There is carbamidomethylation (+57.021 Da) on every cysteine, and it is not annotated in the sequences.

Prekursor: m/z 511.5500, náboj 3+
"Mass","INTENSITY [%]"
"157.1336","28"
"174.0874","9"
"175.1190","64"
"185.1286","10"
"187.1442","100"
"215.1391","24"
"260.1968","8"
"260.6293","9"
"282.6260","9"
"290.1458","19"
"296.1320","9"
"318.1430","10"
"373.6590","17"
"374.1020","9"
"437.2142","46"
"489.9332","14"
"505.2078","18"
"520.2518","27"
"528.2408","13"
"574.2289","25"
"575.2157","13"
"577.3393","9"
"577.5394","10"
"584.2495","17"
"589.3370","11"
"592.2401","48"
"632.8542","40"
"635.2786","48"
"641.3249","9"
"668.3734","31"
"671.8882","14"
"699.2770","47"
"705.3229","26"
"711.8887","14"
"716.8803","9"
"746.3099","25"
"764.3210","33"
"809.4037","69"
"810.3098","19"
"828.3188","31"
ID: KM(+15.99)NDSLEDM(+15.99)FDR 99%
Formula: C61H97N17O25S2
Matched intensity: 51%
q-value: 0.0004
Taxon: Homo sapiens
Precursor neutral mass: 1531.628 Da
Order taken from the database: K1-D4
Ions assigned:
y1 175.1190
y2 290.1458
y3 437.2142
b4 505.2078
y4-CH4SO 520.2518
b5-CH4SO 528.2408
b5-H2O 574.2289
b5-NH3 575.2157
y4 584.2495
b5 592.2401
y5-CH4SO 635.2786
b6-CH4SO 641.3249
y5 699.2770
b6 705.3229
y6-CH4SO 764.3210
y6-H2O 810.3098
y6 828.3188

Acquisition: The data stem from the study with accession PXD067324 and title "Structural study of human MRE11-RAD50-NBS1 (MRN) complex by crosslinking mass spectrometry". Organism of origin: Homo sapiens. Conditions of this sample: material: purified recombinant MRN complex with ATM and DNA; strain: Expi293F (expression host); treatment: BS3 crosslinking with 80 bp dsDNA, ATP and ATM; extract: in-gel trypsin digest. Digest: trypsin. Instrument: Orbitrap Exploris 480. The peak lists were processed by MaxQuant, which moves fragments of known charge to their 1+ m/z.